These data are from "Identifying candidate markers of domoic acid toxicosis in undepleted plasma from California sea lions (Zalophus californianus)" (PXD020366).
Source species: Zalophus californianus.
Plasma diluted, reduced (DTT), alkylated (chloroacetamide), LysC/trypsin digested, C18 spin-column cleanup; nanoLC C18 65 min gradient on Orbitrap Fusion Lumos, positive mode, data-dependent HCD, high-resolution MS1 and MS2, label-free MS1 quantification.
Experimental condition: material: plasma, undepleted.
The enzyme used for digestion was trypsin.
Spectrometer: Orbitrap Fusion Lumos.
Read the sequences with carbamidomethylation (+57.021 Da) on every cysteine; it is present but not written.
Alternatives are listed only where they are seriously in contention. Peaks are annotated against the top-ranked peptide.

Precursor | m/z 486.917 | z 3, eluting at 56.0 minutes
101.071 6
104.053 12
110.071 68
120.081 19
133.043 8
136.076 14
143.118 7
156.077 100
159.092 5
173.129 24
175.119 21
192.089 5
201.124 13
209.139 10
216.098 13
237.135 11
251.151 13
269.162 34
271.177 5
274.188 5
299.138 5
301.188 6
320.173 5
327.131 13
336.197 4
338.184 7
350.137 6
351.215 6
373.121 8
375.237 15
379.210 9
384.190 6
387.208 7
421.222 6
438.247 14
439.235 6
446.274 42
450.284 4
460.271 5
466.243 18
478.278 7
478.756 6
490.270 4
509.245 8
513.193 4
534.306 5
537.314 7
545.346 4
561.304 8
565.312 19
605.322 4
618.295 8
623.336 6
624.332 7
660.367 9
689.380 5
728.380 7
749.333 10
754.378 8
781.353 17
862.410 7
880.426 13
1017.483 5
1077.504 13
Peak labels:
ion	m/z
y1 +H	156.077
y2 +L	269.162
y3 +D	384.190
y5 +SF	618.295
y6 +Y	781.353
y7 +V	880.426
y8 +H	1017.483
y8(2+)	509.245
b2 +LS	201.124
y2-18	251.151
y7-18	862.410
a2	173.129
int. HV-28	209.139
int. SGA	216.098
int. HV	237.135
int. SFD	350.137
int. GALH	379.210
imm. H	110.071
imm. F	120.081
imm. Y	136.076
First choice: LSGALHVYSFDLH
Certainty: very high, 99%
Mods: none
Elemental formula: C68H99N17O19
Calculated monoisotopic mass: 1457.7303 Da
Share of listed intensity explained: 51%
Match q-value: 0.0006
Protein match: Phosphatidylinositol-glycan-specific phospholipase D (GPLD1, A0A6J2DMD4)
Location: 831-843
Protein's organism: Zalophus californianus
Order not shown by the fragments: L1-S2, G3-L5, S9-F10
Apparently also in the isolation window: SLHTLFGDRLCTVASLR (4+, m/z 487.26): y1 175.119, b3 338.184, y3 375.237, b4 439.235, y4 446.274, y5 545.346